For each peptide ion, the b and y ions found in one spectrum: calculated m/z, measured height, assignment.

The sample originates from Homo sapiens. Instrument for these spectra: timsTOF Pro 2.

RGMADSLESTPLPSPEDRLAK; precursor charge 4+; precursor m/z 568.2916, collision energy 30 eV
```
414.732 ... 63 y7 2+
458.248 ... 23 y8 2+
506.775 ... 33 y9 2+
563.317 ... 36 y10 2+
611.843 ... 100 y11 2+
629.808 ... 67 b12 2+
731.405 ... 44 y6
770.377 ... 21 b15 2+
770.404 ... 52 y14 2+
828.457 ... 31 y7
870.462 ... 38 y16 2+
915.489 ... 26 y8
970.463 ... 36 b18 2+
1012.542 ... 70 y9
1062.523 ... 14 b20 2+
1125.626 ... 26 y10
```

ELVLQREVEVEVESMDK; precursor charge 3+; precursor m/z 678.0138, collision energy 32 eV
```
243.134 ... 41 b2
262.140 ... 29 y2
342.202 ... 46 b3
393.180 ... 30 y3
419.187 ... 53 y7 2+
434.748 ... 49 b7 2+
455.286 ... 11 b4
468.721 ... 36 y8 2+
480.212 ... 43 y4
484.282 ... 42 b8 2+
533.242 ... 19 y9 2+
548.803 ... 55 b9 2+
598.338 ... 32 b10 2+
609.255 ... 61 y5
662.859 ... 35 b11 2+
708.323 ... 60 y6
725.348 ... 33 y12 2+
739.446 ... 4 b6
776.914 ... 36 b13 2+
789.377 ... 67 y13 2+
837.366 ... 61 y7
845.919 ... 100 y14 2+
868.489 ... 17 b7
895.454 ... 62 y15 2+
936.434 ... 27 y8
967.557 ... 18 b8
1065.477 ... 62 y9
1096.600 ... 42 b9
1164.545 ... 13 y10
1195.668 ... 15 b10
1324.711 ... 20 b11
```

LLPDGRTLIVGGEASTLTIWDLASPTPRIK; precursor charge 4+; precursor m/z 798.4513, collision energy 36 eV
```
227.175 ... 56 b2
377.216 ... 83 b7 2+
416.298 ... 45 y3
490.300 ... 48 b9 2+
513.351 ... 80 y4
642.359 ... 40 y11 2+
652.378 ... 52 b6
696.896 ... 47 b14 2+
698.901 ... 55 y12 2+
711.451 ... 45 y6
749.425 ... 57 y13 2+
753.425 ... 100 b7
798.483 ... 56 y7
805.967 ... 73 y14 2+
856.491 ... 43 y15 2+
866.509 ... 42 b8
869.520 ... 35 y8
900.007 ... 82 y16 2+
935.525 ... 57 y17 2+
979.594 ... 33 b9
982.604 ... 39 y9
1000.047 ... 48 y18 2+
1028.557 ... 52 y19 2+
1057.068 ... 44 y20 2+
1078.662 ... 36 b10
1097.631 ... 26 y10
1106.602 ... 66 y21 2+
1135.683 ... 30 b11
1240.673 ... 28 b24 2+
1283.711 ... 29 y11
1321.747 ... 36 b13
1497.842 ... 28 y13
```

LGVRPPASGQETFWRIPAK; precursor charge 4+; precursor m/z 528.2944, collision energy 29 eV
```
315.203 ... 78 y3
426.282 ... 63 b4
428.287 ... 52 y4
459.271 ... 78 y7 2+
509.795 ... 100 y8 2+
574.317 ... 85 y9 2+
584.388 ... 52 y5
638.346 ... 89 y10 2+
666.857 ... 82 y11 2+
691.425 ... 34 b7
710.373 ... 75 y12 2+
745.891 ... 96 y13 2+
770.467 ... 44 y6
778.457 ... 58 b8
835.478 ... 80 b9
841.942 ... 72 b15 2+
842.944 ... 92 y15 2+
898.484 ... 51 b16 2+
917.536 ... 34 y7
1018.583 ... 34 y8
1147.626 ... 28 y9
```

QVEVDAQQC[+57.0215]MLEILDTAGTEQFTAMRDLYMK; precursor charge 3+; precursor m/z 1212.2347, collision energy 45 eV
```
357.177 ... 82 b3
441.217 ... 73 y3
456.245 ... 62 b4
514.257 ... 86 y8 2+
564.781 ... 73 y9 2+
571.272 ... 68 b5
642.309 ... 43 b6
702.344 ... 100 y11 2+
770.368 ... 87 b7
881.419 ... 37 y15 2+
898.427 ... 40 b8
931.942 ... 53 y16 2+
989.456 ... 82 y17 2+
1045.998 ... 60 y18 2+
1102.540 ... 49 y19 2+
1128.554 ... 52 y9
1167.061 ... 88 y20 2+
1189.498 ... 55 b10
1289.124 ... 69 y22 2+
1369.139 ... 58 y23 2+
1433.168 ... 63 y24 2+
1483.688 ... 94 b26 2+
1497.197 ... 72 y25 2+
1532.716 ... 65 y26 2+
1532.724 ... 7 y12
1590.229 ... 85 y27 2+
1639.764 ... 56 y28 2+
```

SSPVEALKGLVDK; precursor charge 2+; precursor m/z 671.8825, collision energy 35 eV
```
262.140 ... 48 y2
361.208 ... 38 y3
371.193 ... 68 b4
474.292 ... 63 y4
500.235 ... 73 b5
531.314 ... 68 y5
571.272 ... 41 b6
659.409 ... 54 y6
684.356 ... 52 b7
772.493 ... 72 y7
812.451 ... 55 b8
843.530 ... 35 y8
869.473 ... 40 b9
972.572 ... 53 y9
982.557 ... 100 b10
1071.641 ... 27 y10
1081.625 ... 29 b11
1168.694 ... 57 y11
1196.652 ... 46 b12
```

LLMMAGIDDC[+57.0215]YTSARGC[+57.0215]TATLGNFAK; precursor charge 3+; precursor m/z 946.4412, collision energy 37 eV
```
358.216 ... 56 b3
489.256 ... 41 b4
536.283 ... 65 y5
560.294 ... 61 b5
617.315 ... 26 b6
648.330 ... 100 y12 2+
683.848 ... 71 y13 2+
730.399 ... 70 b7
777.888 ... 81 y15 2+
845.426 ... 46 b8
996.949 ... 49 y18 2+
1054.462 ... 58 y19 2+
1111.004 ... 74 y20 2+
1139.515 ... 55 y21 2+
1139.551 ... 54 y11
1175.034 ... 48 y22 2+
1240.554 ... 72 y23 2+
1306.074 ... 47 y24 2+
1384.595 ... 54 b12
```

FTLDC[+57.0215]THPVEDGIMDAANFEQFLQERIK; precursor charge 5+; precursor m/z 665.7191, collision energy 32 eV
```
249.123 ... 88 b2
477.234 ... 58 b4
531.309 ... 89 y8 2+
545.341 ... 58 y4
595.830 ... 88 y9 2+
600.771 ... 81 b10 2+
669.364 ... 52 y10 2+
673.399 ... 73 y5
686.796 ... 95 b12 2+
726.386 ... 87 y11 2+
743.338 ... 51 b13 2+
761.904 ... 78 y12 2+
786.483 ... 50 y6
797.423 ... 55 y13 2+
854.936 ... 93 y14 2+
866.371 ... 34 b15 2+
875.372 ... 46 b7
920.457 ... 100 y15 2+
933.552 ... 55 y7
1005.509 ... 61 y17 2+
1061.610 ... 67 y8
1337.721 ... 67 y10
1372.584 ... 75 b12
```

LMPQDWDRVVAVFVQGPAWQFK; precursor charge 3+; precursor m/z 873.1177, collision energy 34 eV
```
422.240 ... 39 y3
530.782 ... 51 y9 2+
571.277 ... 45 b9 2+
604.317 ... 58 y10 2+
608.319 ... 28 y4
620.811 ... 52 b10 2+
656.329 ... 70 b11 2+
705.864 ... 68 b12 2+
776.409 ... 41 y6
779.398 ... 39 b13 2+
828.932 ... 71 b14 2+
833.430 ... 100 y7
892.961 ... 27 b15 2+
921.472 ... 45 b16 2+
961.489 ... 58 y8
1005.517 ... 43 b18 2+
1060.557 ... 27 y9
1098.557 ... 29 b19 2+
1162.586 ... 45 b20 2+
1187.111 ... 68 y20 2+
1207.626 ... 29 y10
1236.120 ... 52 b21 2+
1306.694 ... 21 y11
1311.651 ... 26 b11
1410.720 ... 22 b12
1557.788 ... 13 b13
```

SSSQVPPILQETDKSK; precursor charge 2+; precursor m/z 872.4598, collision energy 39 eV
```
390.162 ... 68 b4
489.230 ... 100 b5
586.283 ... 43 b6
796.420 ... 25 b8
835.416 ... 31 y7
948.500 ... 46 y8
1158.636 ... 42 y10
1255.689 ... 43 y11
1354.758 ... 50 y12
1482.816 ... 22 y13
```

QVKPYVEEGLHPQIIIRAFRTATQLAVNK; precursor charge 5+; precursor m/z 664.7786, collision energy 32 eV
```
360.224 ... 40 y3
487.253 ... 38 b8 2+
544.345 ... 24 y5
616.345 ... 35 b5
640.835 ... 63 b11 2+
660.375 ... 45 y12 2+
672.404 ... 20 y6
715.414 ... 100 b6
794.968 ... 45 y14 2+
844.456 ... 8 b7
844.489 ... 18 y8
851.510 ... 3 y15 2+
945.536 ... 23 y9
972.081 ... 38 y17 2+
1020.607 ... 10 y18 2+
1030.520 ... 29 b9
1143.604 ... 29 b10
1174.190 ... 27 y21 2+
1238.711 ... 41 y22 2+
```

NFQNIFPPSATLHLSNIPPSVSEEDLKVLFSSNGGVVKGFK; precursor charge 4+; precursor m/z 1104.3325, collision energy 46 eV
```
390.177 ... 52 b3
504.220 ... 65 b4
617.304 ... 97 b5
764.373 ... 80 b6
861.425 ... 34 b7
947.994 ... 87 b17 2+
992.552 ... 17 y10
1116.547 ... 65 b10
1120.102 ... 32 y21 2+
1212.145 ... 86 y23 2+
1260.671 ... 51 y24 2+
1317.213 ... 100 y25 2+
```

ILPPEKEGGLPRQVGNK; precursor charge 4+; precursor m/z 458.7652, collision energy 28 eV
```
261.156 ... 45 y2
318.177 ... 45 y3
399.733 ... 63 y7 2+
417.246 ... 38 y4
641.865 ... 47 y12 2+
644.375 ... 33 b12 2+
706.386 ... 100 y13 2+
754.913 ... 58 y14 2+
786.449 ... 39 b15 2+
798.458 ... 36 y7
911.542 ... 41 y8
1025.585 ... 23 y10
1154.628 ... 22 y11
1282.723 ... 9 y12
```